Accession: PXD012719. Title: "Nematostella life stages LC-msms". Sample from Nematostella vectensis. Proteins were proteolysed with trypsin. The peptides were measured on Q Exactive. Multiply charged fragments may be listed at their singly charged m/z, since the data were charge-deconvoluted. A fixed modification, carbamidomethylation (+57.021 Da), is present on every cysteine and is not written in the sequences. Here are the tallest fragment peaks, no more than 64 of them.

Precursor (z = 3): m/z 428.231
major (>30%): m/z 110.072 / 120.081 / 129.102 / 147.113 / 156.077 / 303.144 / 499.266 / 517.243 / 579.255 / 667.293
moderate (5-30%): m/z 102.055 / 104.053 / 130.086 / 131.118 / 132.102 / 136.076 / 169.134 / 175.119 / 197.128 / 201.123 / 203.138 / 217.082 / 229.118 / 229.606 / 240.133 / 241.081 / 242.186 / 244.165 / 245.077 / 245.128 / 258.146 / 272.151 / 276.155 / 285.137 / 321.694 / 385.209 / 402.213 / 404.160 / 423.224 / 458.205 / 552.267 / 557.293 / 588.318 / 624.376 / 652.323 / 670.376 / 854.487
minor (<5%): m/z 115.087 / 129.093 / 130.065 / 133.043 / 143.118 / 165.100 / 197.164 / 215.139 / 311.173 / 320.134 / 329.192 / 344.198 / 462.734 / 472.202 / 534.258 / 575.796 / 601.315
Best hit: LKEEGLNPVFH
Match confidence: 98%
Molecular formula: C59H91N15O17; Intensity explained: 36%; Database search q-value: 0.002; Observed mass: 1281.671 Da; Termini: one end was not made by the enzyme
Peaks accounted for:
* 156.077 = y1+
* 303.144 = y2+
* 402.213 = y3+
* 499.266 = y4+
* 242.186 = b2+
* 557.293 = b5+
* 670.376 = b6+
* 285.137 = y2-H2O+
* 311.173 = int NPV
* 344.198 = int PVF
* 102.055 = E immonium
* 110.072 = H immonium
* 120.081 = F immonium